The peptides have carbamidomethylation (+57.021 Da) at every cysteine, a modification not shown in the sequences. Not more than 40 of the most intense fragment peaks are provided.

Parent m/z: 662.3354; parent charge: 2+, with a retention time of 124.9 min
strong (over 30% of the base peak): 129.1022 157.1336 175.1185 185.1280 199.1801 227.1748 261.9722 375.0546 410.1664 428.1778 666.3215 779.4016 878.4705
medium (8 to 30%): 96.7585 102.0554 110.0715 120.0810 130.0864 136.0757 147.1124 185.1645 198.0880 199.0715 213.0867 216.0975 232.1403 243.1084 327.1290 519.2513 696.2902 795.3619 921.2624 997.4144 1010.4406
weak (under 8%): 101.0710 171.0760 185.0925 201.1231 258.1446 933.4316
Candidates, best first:
1. ETNTVIFNTER	probable, 90%
Modified residues: none | Chemical formula: C56H90N16O21 | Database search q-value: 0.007 | Protein match: alpha-glucosidase (TRIADDRAFT_10696, B3RWC1) | Position in protein: 97-107 | Order not shown by the fragments: E1-T4, N8-E10
Assigned peaks:
- a1, 102.0554
- imm(F), 120.0810
- y1, 175.1185
- b2-H2O, 213.0867
- b3-H2O, 327.1290
- b4-H2O, 428.1778
- y4, 519.2513
- y5, 666.3215
- y6, 779.4016
- y7, 878.4705

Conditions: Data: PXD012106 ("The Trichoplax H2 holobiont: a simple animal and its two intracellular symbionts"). The material is from Trichoplax sp. H2. Experimental condition: material: whole animals. The digestion used trypsin. Acquisition: HCD on Q Exactive.